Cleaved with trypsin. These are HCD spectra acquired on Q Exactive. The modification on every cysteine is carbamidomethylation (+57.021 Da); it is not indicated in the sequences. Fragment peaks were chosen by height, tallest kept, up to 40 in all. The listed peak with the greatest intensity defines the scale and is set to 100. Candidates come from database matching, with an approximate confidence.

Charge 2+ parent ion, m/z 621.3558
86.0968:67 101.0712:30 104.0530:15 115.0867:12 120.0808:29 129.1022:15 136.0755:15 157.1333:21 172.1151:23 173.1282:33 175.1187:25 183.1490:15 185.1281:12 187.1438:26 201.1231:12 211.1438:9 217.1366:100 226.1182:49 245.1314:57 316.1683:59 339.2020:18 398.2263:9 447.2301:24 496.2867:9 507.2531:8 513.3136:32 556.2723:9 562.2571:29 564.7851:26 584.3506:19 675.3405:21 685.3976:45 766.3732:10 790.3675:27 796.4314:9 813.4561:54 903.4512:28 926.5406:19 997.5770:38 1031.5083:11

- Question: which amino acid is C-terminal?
  Residue: arginine (R).

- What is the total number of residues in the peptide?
  Residues: 11.

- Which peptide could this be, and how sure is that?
  MIAIQTAPQIR (very strong, 99%)

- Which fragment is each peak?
  86.0968: imm. L/I, 101.0712: imm. Q, 104.0530: imm. M, 157.1333: int. IA-CO, 175.1187: y1+, 185.1281: int. IA, 217.1366: a2+, 226.1182: int. PQ, 245.1314: b2+, 316.1683: b3+, 339.2020: int. PQI, 398.2263: y7-H2O++, 496.2867: y4-NH3+, 513.3136: y4+, 584.3506: y5+, 685.3976: y6+, 796.4314: y7-NH3+, 813.4561: y7+, 926.5406: y8+, 997.5770: y9+

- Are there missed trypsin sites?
  No site was missed.

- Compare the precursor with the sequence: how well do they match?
  Theoretical m/z = 621.3554, thus error = +0.7 ppm.

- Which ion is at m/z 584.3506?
  m/z 584.3506 represents y5+, namely the last 5 residues (APQIR), charge 1+.